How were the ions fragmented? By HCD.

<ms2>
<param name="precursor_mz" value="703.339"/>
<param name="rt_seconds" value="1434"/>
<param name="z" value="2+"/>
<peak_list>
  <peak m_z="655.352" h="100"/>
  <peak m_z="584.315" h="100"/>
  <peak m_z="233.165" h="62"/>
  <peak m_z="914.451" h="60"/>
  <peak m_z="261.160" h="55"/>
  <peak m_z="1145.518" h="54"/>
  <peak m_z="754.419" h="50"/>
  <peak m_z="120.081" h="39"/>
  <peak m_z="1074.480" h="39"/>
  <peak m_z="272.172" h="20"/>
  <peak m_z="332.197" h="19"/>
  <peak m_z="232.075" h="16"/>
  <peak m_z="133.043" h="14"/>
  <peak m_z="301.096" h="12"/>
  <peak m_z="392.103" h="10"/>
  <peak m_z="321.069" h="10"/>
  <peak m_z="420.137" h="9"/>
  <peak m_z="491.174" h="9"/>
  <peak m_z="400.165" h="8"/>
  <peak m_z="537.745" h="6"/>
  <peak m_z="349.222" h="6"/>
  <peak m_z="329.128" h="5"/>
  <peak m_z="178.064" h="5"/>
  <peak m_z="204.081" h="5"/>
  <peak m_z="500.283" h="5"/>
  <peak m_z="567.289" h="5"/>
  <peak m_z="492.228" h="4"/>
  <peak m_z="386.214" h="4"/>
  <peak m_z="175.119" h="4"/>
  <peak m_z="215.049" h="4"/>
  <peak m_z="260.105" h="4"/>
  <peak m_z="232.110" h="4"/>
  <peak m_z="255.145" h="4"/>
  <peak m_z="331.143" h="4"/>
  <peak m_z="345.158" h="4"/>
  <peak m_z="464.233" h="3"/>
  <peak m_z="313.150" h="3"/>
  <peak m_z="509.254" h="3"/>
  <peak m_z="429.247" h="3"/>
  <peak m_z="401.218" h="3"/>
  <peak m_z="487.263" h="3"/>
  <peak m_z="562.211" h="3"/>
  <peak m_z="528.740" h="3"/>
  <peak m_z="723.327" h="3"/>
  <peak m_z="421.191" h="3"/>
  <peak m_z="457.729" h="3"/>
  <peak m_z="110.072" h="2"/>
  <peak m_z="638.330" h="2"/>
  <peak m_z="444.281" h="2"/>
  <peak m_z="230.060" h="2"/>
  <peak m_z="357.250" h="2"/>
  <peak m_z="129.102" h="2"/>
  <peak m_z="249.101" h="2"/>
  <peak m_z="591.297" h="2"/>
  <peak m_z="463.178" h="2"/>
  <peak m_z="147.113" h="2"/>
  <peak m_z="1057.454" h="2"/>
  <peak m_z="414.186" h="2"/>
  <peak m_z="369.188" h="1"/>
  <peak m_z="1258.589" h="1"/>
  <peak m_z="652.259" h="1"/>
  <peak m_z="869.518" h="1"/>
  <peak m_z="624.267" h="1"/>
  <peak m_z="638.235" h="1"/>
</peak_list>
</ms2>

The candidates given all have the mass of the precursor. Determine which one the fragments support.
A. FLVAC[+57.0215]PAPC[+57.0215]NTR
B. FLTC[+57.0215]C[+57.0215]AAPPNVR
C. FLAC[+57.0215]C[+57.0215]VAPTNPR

Answer: C

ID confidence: very high
Peak labels: imm. F (120.081), imm. C(cam) (133.043), y1 (175.119), int. AC[+57.0215]-CO (204.081), int. AC[+57.0215] (232.075), int. C[+57.0215]V-CO (232.110), a2 (233.165), y2-NH3 (255.145), int. C[+57.0215]V (260.105), b2 (261.160), y2 (272.172), int. PTN (313.150), int. C[+57.0215]C[+57.0215] (321.069), int. C[+57.0215]VA (331.143), b3 (332.197), int. LAC[+57.0215] (345.158), y3-NH3 (369.188), y3 (386.214), int. AC[+57.0215]C[+57.0215] (392.103), int. C[+57.0215]C[+57.0215]V (420.137), y8(2+) (457.729), a4 (464.233), y4 (487.263), int. AC[+57.0215]C[+57.0215]V (491.174), b4 (492.228), y9-H2O(2+) (528.740), y9(2+) (537.745), y5-NH3 (567.289), y5 (584.315), a5 (624.267), y6-NH3 (638.330), b5 (652.259), y6 (655.352), y7 (754.419), y8 (914.451), y9-NH3 (1057.454), y9 (1074.480), y10 (1145.518)